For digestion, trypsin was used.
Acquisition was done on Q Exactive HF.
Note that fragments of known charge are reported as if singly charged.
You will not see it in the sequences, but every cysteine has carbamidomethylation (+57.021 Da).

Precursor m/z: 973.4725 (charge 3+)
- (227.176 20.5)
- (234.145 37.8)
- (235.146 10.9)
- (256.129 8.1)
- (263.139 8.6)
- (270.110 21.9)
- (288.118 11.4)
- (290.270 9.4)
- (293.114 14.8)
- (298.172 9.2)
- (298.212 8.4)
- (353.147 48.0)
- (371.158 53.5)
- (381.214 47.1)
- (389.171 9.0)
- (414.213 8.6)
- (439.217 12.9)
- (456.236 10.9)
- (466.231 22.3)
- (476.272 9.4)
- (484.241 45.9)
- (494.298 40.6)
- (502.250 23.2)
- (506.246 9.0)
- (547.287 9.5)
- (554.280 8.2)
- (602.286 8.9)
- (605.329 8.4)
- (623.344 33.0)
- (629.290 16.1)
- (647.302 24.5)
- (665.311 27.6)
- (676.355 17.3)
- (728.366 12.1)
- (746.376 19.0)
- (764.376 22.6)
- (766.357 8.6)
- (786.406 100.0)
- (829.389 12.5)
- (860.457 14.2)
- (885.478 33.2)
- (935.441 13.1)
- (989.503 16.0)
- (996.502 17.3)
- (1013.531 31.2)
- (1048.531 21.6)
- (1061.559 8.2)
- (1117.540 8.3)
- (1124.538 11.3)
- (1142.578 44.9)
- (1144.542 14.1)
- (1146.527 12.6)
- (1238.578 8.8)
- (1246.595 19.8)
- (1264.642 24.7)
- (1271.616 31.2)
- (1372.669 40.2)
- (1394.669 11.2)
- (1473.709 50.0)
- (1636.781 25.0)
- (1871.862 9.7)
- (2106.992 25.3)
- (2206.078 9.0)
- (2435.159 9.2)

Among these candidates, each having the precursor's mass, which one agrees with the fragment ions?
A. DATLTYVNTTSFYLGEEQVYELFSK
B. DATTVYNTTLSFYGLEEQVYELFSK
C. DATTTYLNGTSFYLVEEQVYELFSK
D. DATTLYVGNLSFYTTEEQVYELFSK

D fits best.

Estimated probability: 99%
Matched peaks: 234.145: y2 | 235.146: int. YV-CO | 263.139: int. YV | 270.110: b3-H2O | 288.118: b3 | 293.114: int. YE | 371.158: b4-H2O | 381.214: y3 | 389.171: b4 | 484.241: b5-H2O | 494.298: y4 | 502.250: b5 | 605.329: y5-H2O | 623.344: y5 | 647.302: b6-H2O | 665.311: b6 | 728.366: y12-H2O^2 | 746.376: b7-H2O | 764.376: b7 | 786.406: y6 | 885.478: y7 | 935.441: b9 | 996.502: y8-NH3 | 1013.531: y8 | 1048.531: b10 | 1117.540: b11-H2O | 1142.578: y9 | 1264.642: b12-H2O | 1271.616: y10 | 1372.669: y11 | 1473.709: y12 | 1636.781: y13